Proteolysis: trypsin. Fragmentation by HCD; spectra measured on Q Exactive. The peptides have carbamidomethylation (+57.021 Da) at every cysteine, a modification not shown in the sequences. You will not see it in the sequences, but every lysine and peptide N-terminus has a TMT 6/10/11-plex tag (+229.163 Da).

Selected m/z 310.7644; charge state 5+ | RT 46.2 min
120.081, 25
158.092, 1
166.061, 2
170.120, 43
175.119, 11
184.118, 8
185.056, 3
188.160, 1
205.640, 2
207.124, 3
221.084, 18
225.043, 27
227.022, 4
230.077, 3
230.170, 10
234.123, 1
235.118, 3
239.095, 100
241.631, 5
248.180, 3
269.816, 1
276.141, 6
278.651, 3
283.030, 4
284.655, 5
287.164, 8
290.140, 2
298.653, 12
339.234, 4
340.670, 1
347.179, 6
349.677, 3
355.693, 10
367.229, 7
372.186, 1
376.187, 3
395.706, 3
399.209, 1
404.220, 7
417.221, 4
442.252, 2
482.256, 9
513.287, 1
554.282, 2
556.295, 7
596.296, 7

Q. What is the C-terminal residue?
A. Arginine, written R.

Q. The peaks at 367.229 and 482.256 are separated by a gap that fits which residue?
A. The step is 115.027; aspartate (D) has residue mass 115.027 and matches it.

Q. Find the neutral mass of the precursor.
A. Subtract 1.00728 from the m/z and multiply the result by 5: 1548.786 Da.

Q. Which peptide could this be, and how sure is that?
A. HDNFPHNQRR 0.99

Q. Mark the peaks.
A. 120.081 (Imm-F) | 158.092 (y(1)-NH3) | 175.119 (y(1)) | 184.118 (b(1)++) | 230.170 (cleaved tag) | 241.631 (b(2)++) | 269.816 (y(6)+++) | 278.651 (y(4)-NH3++) | 287.164 (y(4)++) | 290.140 (b(3)-NH3++) | 298.653 (b(3)++) | 339.234 (a(1)) | 347.179 (y(5)-NH3++) | 355.693 (y(5)++) | 367.229 (b(1)) | 372.186 (b(4)++) | 395.706 (y(6)-NH3++) | 399.209 (internal-NQR) | 404.220 (y(6)++) | 442.252 (y(3)-NH3) | 482.256 (b(2)) | 556.295 (y(4)-NH3) | 596.296 (b(3))

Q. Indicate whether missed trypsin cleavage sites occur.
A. Yes, 1; the enzyme did not cut after R9.